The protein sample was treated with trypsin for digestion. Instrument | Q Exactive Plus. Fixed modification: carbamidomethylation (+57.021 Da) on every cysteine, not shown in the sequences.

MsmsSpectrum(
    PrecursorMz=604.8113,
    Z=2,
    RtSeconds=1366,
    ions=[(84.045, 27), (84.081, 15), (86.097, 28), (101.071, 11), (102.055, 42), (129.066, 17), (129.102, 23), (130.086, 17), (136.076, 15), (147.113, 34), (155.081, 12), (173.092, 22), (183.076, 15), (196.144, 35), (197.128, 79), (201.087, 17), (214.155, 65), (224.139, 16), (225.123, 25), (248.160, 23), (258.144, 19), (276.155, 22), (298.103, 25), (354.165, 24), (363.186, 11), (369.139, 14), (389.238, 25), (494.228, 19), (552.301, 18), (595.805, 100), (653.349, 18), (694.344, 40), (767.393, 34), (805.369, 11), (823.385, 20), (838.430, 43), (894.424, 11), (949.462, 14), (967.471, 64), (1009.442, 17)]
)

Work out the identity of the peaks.
y1 +K	147.11
y2 +E	276.16
y3 +L	389.24
y4 +Y	552.30
y5 +T	653.35
y6 +N	767.39
y7 +A	838.43
y8 +E	967.47
y1-H2O	129.10
y1-NH3	130.09
y2-H2O	258.14
y8-H2O	949.46
b2-H2O	224.14
b2-NH3	225.12
b3-NH3	354.17
a1	101.07
a2	214.16
p-H2O++	595.81
internal EA-CO	173.09
internal EA-H2O	183.08
internal EA	201.09
imm. E-H2O	84.05
imm. K-NH3	84.08
imm. L/I	86.10
imm. E	102.06
imm. Y	136.08

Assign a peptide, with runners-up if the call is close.
QIEANTYLEK
Assignment confidence: 99%
Could also be: none

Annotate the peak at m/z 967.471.
That peak, m/z 967.471, is y8: the last 8 residues (EANTYLEK), charge 1+.

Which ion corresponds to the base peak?
m/z 595.805 is labelled p-H2O++, which refers to the whole peptide after loss of water.

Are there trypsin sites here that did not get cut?
Zero missed sites.